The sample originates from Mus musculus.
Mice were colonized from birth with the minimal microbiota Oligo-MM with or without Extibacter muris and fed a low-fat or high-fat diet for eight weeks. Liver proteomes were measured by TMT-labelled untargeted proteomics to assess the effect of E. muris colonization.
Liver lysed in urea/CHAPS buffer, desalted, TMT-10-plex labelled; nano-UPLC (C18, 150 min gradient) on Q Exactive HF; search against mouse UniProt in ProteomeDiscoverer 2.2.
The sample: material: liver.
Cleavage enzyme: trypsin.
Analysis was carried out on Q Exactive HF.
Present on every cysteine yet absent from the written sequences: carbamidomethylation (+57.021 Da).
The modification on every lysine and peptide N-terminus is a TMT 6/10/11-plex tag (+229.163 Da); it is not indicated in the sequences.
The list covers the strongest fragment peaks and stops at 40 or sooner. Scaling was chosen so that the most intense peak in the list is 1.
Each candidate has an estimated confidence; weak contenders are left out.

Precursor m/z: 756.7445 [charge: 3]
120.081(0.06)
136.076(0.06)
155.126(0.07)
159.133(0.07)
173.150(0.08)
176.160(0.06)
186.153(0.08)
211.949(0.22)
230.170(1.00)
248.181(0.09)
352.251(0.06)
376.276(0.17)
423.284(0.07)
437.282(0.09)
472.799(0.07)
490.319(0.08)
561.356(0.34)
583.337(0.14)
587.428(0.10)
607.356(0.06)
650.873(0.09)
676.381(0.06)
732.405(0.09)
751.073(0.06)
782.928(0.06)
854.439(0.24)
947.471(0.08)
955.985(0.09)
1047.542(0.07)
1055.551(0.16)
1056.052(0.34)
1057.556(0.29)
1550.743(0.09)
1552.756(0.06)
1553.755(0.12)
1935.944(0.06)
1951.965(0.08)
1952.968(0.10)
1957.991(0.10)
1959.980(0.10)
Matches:
  KTGQAAGFSYTDANK with a sodium ion in place of a proton (+21.982 Da) (unlocalised) (low)
Neutral mass: 2267.212 Da
Peak identities: 230.170 intact tag; 561.356 y3; 854.439 b12²⁺; 376.276 y1; 587.428 b1; 437.282 b4²⁺; 490.319 y2; 472.799 b5²⁺; 751.073 p-NH3³⁺; 136.076 imm(Y); 120.081 imm(F)